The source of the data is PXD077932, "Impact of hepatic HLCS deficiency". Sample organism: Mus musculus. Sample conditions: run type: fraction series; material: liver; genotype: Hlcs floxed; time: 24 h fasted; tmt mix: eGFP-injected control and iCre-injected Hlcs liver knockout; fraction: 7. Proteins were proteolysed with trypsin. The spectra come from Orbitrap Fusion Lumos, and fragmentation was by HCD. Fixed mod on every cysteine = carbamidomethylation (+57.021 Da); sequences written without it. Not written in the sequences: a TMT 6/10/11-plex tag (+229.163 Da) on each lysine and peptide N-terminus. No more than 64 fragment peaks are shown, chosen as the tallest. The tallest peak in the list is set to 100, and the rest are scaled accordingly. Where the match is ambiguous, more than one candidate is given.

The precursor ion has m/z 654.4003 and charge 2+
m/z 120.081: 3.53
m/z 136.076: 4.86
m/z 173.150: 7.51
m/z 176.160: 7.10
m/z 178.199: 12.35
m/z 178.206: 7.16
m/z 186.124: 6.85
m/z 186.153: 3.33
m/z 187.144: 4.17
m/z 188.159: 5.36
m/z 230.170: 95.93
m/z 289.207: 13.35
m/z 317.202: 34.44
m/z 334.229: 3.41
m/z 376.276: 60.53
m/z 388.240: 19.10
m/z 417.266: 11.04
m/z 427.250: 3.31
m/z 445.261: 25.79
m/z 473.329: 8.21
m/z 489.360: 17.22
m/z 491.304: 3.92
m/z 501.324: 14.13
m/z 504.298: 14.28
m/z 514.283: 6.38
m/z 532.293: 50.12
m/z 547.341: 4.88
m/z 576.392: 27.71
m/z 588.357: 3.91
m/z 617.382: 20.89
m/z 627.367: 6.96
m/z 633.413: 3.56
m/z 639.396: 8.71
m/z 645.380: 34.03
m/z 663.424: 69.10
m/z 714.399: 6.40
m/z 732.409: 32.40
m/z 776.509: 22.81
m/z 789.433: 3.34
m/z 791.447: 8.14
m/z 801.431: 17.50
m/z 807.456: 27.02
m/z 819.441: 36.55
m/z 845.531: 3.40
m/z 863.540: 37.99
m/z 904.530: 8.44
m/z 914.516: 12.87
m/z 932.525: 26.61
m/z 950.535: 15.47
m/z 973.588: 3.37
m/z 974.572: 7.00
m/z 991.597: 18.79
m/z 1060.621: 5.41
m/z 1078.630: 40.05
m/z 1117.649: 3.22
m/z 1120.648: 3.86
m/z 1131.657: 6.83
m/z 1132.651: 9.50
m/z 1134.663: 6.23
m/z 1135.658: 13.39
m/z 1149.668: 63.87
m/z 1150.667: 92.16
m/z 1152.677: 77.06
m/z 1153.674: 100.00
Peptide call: SQSISSLK (prob. 99%)
Modifications: only the fixed ones | Theoretical neutral mass: 1306.7862 Da | Explained intensity: 55% | Backbone bonds with an ion: 7 of 7 | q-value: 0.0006 | Measured neutral mass: 1306.786 Da | Order not shown by the fragments: none
Marked peaks: 230.170: cleaved tag | 663.424: y4 | 376.276: y1 | 532.293: b3 | 863.540: y6 | 819.441: b6 | 317.202: b1 | 645.380: b4 | 732.409: b5 | 576.392: y3 | 932.525: b7 | 445.261: b2 | 776.509: y5 | 617.382: a4 | 991.597: y7 | 801.431: b6-H2O | 489.360: y2 | 504.298: a3 | 289.207: a1 | 914.516: b7-H2O | 417.266: a2 | 904.530: a7 | 791.447: a6 | 974.572: y7-NH3 | 627.367: b4-H2O | 714.399: b5-H2O | 514.283: b3-H2O | 845.531: y6-H2O | 973.588: y7-H2O | 427.250: b2-H2O